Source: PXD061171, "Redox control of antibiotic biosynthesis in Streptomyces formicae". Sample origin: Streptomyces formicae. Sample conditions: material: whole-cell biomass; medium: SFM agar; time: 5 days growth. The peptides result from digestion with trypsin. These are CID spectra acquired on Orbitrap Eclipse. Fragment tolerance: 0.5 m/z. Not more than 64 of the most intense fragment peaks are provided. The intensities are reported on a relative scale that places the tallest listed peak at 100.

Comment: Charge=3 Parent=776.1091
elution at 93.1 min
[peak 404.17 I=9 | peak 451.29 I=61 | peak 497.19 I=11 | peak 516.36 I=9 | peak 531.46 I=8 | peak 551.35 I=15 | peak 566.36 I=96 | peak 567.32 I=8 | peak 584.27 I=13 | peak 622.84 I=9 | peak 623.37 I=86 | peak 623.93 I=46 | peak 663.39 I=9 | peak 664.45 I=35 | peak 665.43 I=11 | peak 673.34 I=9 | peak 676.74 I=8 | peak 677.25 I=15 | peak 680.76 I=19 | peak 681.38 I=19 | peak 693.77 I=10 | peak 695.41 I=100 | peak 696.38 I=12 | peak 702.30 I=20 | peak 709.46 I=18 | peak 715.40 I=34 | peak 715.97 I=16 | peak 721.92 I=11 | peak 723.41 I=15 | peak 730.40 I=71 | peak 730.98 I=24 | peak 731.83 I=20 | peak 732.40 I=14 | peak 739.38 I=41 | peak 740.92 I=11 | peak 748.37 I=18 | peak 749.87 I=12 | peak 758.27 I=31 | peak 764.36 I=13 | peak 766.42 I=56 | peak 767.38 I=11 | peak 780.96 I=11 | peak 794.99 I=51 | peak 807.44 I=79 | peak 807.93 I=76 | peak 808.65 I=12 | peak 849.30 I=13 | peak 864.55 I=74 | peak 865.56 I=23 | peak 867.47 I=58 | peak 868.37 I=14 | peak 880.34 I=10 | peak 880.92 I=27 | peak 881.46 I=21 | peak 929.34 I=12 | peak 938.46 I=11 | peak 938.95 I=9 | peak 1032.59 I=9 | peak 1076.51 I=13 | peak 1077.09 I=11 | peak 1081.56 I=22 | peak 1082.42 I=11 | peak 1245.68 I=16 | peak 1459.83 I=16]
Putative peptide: [TMTpro]-VFLLSPANVDVTAEDK[TMTpro]
Probability: 99%
Other possibilities: nothing close
Molecular formula: C93[13C]14H174N20[15N]4O32
Intensity explained: 59%
Bond coverage: 12 of 15
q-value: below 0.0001
Precursor neutral mass: 2325.305 Da
Order taken from the database: L4-S5, P6-A7, N8-V9
Ion assignments: 451.29 [y1] | 566.36 [y2] | 695.41 [y3] | 766.42 [y4] | 867.47 [y5] | 1081.56 [y7] | 404.17 [b1] | 551.35 [b2] | 664.45 [b3] | 864.55 [b5] | 1032.59 [b7] | 1245.68 [b9] | 623.37 [b9^2] | 681.38 [b10^2] | 1459.83 [b11] | 730.40 [b11^2] | 780.96 [b12^2] | 880.92 [b14^2] | 938.46 [b15^2] | 748.37 [y4-18] | 807.44 [b13-18^2] | 567.32 [y2 isotope] | 665.43 [b3 isotope] | 696.38 [y3 isotope] | 767.38 [y4 isotope] | 865.56 [b5 isotope] | 868.37 [y5 isotope] | 1082.42 [y7 isotope]